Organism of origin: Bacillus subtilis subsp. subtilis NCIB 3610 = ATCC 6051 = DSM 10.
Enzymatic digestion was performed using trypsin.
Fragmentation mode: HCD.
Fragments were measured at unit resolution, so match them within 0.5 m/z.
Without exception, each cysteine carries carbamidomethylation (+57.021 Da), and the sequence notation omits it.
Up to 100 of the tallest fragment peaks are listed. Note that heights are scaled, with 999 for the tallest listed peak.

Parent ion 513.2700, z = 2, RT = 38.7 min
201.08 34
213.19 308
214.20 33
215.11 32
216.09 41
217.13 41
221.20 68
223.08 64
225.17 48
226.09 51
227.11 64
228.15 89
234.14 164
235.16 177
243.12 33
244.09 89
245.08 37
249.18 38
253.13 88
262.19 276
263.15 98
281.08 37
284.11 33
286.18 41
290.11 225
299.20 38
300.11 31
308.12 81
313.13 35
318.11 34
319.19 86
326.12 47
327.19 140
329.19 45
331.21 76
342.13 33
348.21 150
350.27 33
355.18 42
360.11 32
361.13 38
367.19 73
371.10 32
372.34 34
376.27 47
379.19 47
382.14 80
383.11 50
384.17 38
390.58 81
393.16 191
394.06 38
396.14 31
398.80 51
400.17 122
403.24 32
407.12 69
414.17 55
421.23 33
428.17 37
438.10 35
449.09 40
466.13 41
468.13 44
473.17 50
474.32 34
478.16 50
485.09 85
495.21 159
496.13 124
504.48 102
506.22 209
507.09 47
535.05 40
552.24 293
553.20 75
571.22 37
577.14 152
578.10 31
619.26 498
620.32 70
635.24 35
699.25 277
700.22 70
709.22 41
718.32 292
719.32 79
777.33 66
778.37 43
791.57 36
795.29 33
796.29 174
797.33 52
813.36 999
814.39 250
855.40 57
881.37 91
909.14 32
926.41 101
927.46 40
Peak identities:
| m/z | ion |
|---|---|
| 262.19 | y(2) |
| 393.16 | y(3) |
| 506.22 | y(4) |
| 619.26 | y(5) |
| 718.32 | y(6) |
| 881.37 | y(7) |
| 308.12 | b(3) |
| 407.12 | b(4) |
| 244.09 | y(2)-18 |
| 290.11 | b(3)-18 |
| 504.48 | precursor-18^2 |
| 394.06 | y(3) iso1 |
| 507.09 | y(4) iso1 |
| 620.32 | y(5) iso1 |
| 719.32 | y(6) iso1 |
Candidates:
- GSYVLLMDK, probability 99%
Modifications: none | Protein match: Uncharacterized acetyltransferase YvcN (yvcN, O06977) | Protein positions: 161-169 | Observed mass: 1024.525 Da | Residues the ladder does not order: G1-S2, D8-K9